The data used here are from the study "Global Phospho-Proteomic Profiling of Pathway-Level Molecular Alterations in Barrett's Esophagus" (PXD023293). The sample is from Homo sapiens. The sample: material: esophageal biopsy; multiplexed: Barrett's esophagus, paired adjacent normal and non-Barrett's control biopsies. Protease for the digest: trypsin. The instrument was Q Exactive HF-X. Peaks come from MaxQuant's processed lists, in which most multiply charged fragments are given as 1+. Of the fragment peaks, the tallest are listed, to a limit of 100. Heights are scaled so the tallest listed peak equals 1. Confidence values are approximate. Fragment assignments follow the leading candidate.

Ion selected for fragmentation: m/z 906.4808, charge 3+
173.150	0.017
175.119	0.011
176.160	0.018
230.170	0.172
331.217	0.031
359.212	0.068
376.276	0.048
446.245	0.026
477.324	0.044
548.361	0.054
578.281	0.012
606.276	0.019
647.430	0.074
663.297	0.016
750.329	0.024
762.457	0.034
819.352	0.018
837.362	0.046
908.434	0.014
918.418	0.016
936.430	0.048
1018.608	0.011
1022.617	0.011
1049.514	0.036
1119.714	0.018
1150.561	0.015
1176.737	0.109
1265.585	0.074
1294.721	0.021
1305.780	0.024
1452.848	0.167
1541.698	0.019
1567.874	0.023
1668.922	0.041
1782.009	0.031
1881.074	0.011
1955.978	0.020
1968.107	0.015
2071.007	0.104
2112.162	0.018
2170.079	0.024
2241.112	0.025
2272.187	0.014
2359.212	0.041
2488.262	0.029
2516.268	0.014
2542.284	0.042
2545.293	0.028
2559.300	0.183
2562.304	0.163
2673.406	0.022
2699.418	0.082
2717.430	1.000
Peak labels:
y1 +K(+229.16) 376.276
y2 +T 477.324
y3 +A 548.361
y4 +V 647.430
y5 +D 762.457
y6 +K(+229.16) 1119.714
y7 +G 1176.737
y8 +E 1305.780
y9 +F 1452.848
y10 +D 1567.874
y11 +T 1668.922
y12 +L 1782.009
y13 +V 1881.074
y14 +S 1968.107
y16 +GS 2112.162
y17 +C(+57.02) 2272.187
y18 +S 2359.212
b1 +(+229.16)-E 359.212
b2 +S 446.245
b3 +C(+57.02) 606.276
b4 +G 663.297
b5 +S 750.329
b6 +S 837.362
b7 +V 936.430
b8 +L 1049.514
b9 +T 1150.561
b10 +D 1265.585
b12 +FE 1541.698
b14 +GK(+229.16) 1955.978
b15 +D 2071.007
b16 +V 2170.079
b17 +A 2241.112
b6-H2O 819.352
b7-H2O 918.418
a1 331.217
a3 578.281
a7 908.434
prec 2717.430
whole tag 230.170
Peptide: (+229.16)-ESC(+57.02)GSSVLTDFEGK(+229.16)DVATK(+229.16)
How sure: 99%
Calculated mass: 2716.4198 Da
Precursor error: +0.3 ppm
Intensity explained: 80%
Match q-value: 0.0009
Neutral mass: 2716.421 Da